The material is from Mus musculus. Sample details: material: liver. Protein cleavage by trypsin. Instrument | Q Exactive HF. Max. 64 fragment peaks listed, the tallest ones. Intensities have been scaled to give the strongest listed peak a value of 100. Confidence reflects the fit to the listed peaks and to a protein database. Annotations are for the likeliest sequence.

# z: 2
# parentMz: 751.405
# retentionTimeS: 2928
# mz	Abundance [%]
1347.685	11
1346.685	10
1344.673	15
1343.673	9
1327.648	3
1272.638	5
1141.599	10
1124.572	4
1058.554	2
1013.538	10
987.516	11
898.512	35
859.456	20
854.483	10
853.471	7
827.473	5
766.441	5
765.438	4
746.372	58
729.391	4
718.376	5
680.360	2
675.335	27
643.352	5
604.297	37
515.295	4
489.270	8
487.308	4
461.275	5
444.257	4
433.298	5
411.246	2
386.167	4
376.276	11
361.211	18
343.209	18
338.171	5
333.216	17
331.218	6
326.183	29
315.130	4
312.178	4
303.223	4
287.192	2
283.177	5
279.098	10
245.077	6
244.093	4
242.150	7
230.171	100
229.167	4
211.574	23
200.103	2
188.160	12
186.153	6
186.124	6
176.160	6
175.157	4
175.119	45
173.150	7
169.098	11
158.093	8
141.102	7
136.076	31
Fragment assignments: 175.119 y1; 343.209 y3; 444.257 y4; 515.295 y5; 643.352 y6; 827.473 y8; 898.512 y9; 1013.538 y10; 1141.599 y11; 361.211 b1; 489.270 b2; 604.297 b3; 675.335 b4; 746.372 b5; 859.456 b6; 987.516 b7; 1058.554 b8; 158.093 y1-NH3; 326.183 y3-NH3; 1124.572 y11-NH3; 333.216 a1; 461.275 a2; 718.376 a5; 141.102 int. PA-CO; 169.098 int. PA; 200.103 int. QA; 242.150 int. IQ; 244.093 int. QD; 315.130 int. QDA; 386.167 int. QDAA; 230.171 intact tag
Candidates: {"[TMT6plex]-MQDAAIQATPAR": "99%"}
Mods: a TMT 6/10/11-plex tag on the N-terminus; Molecular formula: C60[13C]4H109N18[15N]O20S; Share of listed intensity explained: 68%; Bonds covered: 10 of 11; Protein match: Cordon-bleu protein-like 1 (Cobll1, Q3UMF0); Residues: 683-694; Species: Mus musculus